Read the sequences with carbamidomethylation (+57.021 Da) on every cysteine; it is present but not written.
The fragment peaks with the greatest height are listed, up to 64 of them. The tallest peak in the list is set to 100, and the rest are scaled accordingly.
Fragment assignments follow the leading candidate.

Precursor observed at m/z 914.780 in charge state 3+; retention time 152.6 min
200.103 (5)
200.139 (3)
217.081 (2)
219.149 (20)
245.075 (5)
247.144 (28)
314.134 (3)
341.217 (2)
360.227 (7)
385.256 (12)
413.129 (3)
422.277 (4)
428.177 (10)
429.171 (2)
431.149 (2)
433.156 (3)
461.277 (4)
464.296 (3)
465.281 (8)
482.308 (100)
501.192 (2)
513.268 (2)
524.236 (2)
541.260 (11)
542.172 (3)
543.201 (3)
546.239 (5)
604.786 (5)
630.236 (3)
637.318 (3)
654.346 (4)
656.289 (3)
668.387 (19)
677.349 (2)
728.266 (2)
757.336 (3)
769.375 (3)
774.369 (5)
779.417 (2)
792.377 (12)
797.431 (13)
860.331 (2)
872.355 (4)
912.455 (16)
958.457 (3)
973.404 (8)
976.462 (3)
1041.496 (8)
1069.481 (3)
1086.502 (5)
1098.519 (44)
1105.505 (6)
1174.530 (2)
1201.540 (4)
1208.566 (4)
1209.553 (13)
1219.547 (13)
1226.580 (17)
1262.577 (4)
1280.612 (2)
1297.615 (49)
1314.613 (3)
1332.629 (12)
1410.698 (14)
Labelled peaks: {"200.103": "internal-AQ", "217.081": "internal-TD", "219.149": "a2", "245.075": "internal-ED", "247.144": "b2", "314.134": "internal-TDP", "341.217": "internal-NLI", "360.227": "b3", "385.256": "y3", "428.177": "internal-PSEN", "433.156": "internal-TDTD", "461.277": "b4", "464.296": "y4-18", "465.281": "y4-17", "482.308": "y4", "541.260": "internal-PSENL", "604.786": "y10-18^2+", "654.346": "internal-PSENLI", "668.387": "y5", "677.349": "b6", "774.369": "b7-18", "779.417": "y6-18", "792.377": "b7", "797.431": "y6", "912.455": "y7", "958.457": "b9-18", "976.462": "b9", "1041.496": "y8", "1098.519": "y9", "1105.505": "b10", "1201.540": "b11-18", "1208.566": "y10-18", "1209.553": "y10-17", "1219.547": "b11", "1226.580": "y10", "1297.615": "y11", "1314.613": "b12-18", "1332.629": "b12", "1410.698": "y12"}
Rank 1: VFLTDTDPSENLIAQGEDEWPPLR (near certain, 99%)
Mods: none
Chemical formula: C122H184N30O42
Monoisotopic mass: 2741.3184 Da
Intensity explained: 86%
Cleavages seen: 18 of 23
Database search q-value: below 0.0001
Protein: LLGL scribble cell polarity complex component 2 (Llgl2, Q3TJ91)
Protein positions: 468-491
Species: Mus musculus
Neutral mass: 2741.318 Da

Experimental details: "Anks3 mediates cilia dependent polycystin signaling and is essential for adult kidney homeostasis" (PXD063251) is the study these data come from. The material is from Mus musculus. Experimental condition: strain: Pkd1 flox/flox; Pax8rtTA; TetOCre; material: primary kidney cell culture; extract: anti-Anks3 immunoprecipitate, 75 kDa gel band. The proteins had been digested by trypsin. Spectra were acquired on Q Exactive Plus.